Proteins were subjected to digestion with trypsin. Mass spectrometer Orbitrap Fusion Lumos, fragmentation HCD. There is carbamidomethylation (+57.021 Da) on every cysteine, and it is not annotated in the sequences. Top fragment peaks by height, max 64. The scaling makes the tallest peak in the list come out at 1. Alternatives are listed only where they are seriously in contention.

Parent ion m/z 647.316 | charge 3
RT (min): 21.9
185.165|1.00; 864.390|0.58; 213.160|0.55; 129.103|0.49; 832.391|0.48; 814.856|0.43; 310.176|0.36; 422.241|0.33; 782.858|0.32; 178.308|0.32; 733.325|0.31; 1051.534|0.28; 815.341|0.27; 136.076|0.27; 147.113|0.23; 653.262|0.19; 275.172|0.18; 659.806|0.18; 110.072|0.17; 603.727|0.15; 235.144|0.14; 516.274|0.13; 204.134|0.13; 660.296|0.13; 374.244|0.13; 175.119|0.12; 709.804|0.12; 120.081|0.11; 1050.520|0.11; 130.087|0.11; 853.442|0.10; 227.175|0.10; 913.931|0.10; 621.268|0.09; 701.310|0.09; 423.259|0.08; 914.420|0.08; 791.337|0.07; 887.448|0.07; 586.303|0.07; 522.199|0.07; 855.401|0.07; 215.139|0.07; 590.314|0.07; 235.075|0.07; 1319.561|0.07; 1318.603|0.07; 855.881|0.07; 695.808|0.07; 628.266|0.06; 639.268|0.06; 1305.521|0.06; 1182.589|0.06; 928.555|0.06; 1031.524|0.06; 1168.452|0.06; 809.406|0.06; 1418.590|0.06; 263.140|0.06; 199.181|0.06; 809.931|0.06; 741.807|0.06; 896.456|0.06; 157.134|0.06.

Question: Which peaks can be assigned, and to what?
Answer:
- 110.072: Imm-H
- 129.103: y1-H2O
- 130.087: y1-NH3
- 136.076: Imm-Y
- 147.113: y1
- 185.165: a2
- 213.160: b2
- 235.144: internal VY-CO
- 263.140: internal VY
- 310.176: y2
- 423.259: y3
- 659.806: y11++
- 733.325: y12++
- 782.858: y13-CH4SO++
- 814.856: y13++
- 832.391: y14-CH4SO++
- 855.881: y14-NH3++
- 864.390: y14++
- 913.931: y15++
- 1031.524: y8
- 1318.603: y11

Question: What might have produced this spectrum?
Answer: LVVYM(+15.99)GDDERGEHIYK
Estimated probability: 0.99
Alternative assignments: none

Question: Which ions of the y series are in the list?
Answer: y1, y2, y3, y8, y11, y12, y13, y14 and y15.

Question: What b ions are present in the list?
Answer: b2.

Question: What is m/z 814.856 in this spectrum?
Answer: Peak m/z 814.856 -> y13++: the last 13 residues (YMGDDERGEHIYK), charge 2+.